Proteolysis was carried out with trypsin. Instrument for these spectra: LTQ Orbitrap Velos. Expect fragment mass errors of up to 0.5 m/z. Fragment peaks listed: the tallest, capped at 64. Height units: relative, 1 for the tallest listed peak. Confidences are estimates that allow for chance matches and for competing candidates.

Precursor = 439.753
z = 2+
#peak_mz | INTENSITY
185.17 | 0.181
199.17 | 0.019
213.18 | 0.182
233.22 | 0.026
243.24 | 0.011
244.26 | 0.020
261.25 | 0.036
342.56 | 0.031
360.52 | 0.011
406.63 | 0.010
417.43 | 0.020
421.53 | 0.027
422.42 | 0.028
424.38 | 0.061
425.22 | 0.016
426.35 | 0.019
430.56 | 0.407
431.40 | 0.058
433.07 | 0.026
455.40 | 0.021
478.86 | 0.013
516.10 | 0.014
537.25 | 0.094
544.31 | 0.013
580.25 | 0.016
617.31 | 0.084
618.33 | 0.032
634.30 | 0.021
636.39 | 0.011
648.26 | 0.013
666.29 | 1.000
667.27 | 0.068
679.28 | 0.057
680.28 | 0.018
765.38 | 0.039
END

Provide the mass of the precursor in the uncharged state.
M = (m/z − 1.00728) × 2 = 877.491 Da.

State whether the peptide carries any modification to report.
No, there is none to report.

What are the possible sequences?
LVEIYNK, high, 99%

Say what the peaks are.
a2 185.17; b2 213.18; y2-NH3 244.26; y2 261.25; y3 424.38; y3 M+1 425.22; prec-H2O++ 430.56; b4 455.40; y4 537.25; y5 666.29; y5 M+1 667.27; y6 765.38

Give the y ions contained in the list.
y2, y3, y4, y5 and y6.

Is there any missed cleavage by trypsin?
None present.

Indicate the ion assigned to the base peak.
The signal at m/z 666.29 is annotated y5: the last 5 residues (EIYNK), charge 1+.

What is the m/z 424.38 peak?
m/z 424.38 is assigned as y3, that is, the last 3 residues (YNK), charge 1+.